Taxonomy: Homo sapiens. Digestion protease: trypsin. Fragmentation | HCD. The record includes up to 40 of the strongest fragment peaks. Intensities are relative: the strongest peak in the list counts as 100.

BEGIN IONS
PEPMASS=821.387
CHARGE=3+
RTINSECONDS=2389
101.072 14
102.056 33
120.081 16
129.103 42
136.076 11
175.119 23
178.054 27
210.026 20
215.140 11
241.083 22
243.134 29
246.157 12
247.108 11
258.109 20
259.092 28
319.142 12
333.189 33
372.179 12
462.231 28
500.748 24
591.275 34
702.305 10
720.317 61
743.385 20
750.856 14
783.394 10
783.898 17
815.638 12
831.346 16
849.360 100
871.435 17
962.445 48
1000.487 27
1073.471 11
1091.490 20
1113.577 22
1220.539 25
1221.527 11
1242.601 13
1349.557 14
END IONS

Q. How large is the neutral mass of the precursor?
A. Result 2461.139 Da; calc: (m/z − 1.00728) × 3.

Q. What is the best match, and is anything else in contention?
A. KMQQNIQELEEQ(deam)LEEEESAR [0.99]

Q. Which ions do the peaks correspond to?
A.
ion	m/z
y1	175.119
y2	246.157
y3	333.189
y4	462.231
y5	591.275
y6	720.317
y7	849.360
y8	962.445
y9	1091.490
y10	1220.539
y11	1349.557
b6	743.385
b8	1000.487
b8++	500.748
b9	1113.577
b12++	750.856
y6-H2O	702.305
y7-H2O	831.346
y9-H2O	1073.471
internal-EL-CO	215.140
internal-EE-H2O	241.083
internal-EL	243.134
internal-QE	258.109
internal-EE	259.092
internal-ELE	372.179
imm(Q)	101.072
imm(E)	102.056

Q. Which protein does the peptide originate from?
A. Myosin-9 (MYH9, P35579), residues 940 to 959.

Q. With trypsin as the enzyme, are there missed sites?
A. Uncut after K1; total 1.

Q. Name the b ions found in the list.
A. b6, b8, b9 and b12.

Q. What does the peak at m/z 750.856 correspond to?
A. m/z 750.856 represents b12++, namely the first 12 residues (KMQQNIQELEEQ), charge 2+.